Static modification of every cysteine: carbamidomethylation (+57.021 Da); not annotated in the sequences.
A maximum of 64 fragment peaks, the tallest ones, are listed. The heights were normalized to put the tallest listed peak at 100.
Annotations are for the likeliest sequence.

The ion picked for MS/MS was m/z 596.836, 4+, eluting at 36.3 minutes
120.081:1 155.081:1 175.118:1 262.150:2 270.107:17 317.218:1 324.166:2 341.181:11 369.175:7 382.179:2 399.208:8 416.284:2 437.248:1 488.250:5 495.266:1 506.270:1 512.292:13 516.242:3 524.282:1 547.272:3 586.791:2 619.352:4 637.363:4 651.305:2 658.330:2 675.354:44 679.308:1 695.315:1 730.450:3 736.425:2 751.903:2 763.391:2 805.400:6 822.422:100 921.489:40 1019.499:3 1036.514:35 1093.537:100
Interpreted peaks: 317.218: y3 +LGK | 416.284: y4 +V | 730.450: y7 +NTV | 324.166: b3 +SVH | 437.248: b4 +L | 524.282: b5 +S | 637.363: b6 +L | 736.425: b7 +V | 506.270: b5-H2O | 619.352: b6-H2O
Best match: SVHLSLVANPSHLEAVNTVVLGK
Estimated confidence: very likely, 90%
Formula: C106H178N30O32 | Theoretical neutral mass: 2383.3223 Da | Intensity explained: 5% | Bond coverage: 8 of 22 | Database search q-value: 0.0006 | Protein: 2-oxoglutarate dehydrogenase, mitochondrial (PPAR00522_LOCUS21743, A0A7S0YTI5) | Residues: 351-373 | Measured neutral mass: 2383.315 Da | Order not shown by the fragments: S1-H3, A8-V16, N17-V19, L21-K23

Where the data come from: organism=Polytomella sp. SAG 198.80. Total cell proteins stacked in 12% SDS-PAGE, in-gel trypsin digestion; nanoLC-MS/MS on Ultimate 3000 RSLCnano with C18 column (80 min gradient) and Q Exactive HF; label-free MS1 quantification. Sample conditions: strain: SAG 198.80; material: cells; medium: HBP medium with butyrate (1 gC/L); time: exponential growth phase. The enzyme used for digestion was trypsin. Source instrument: Q Exactive HF.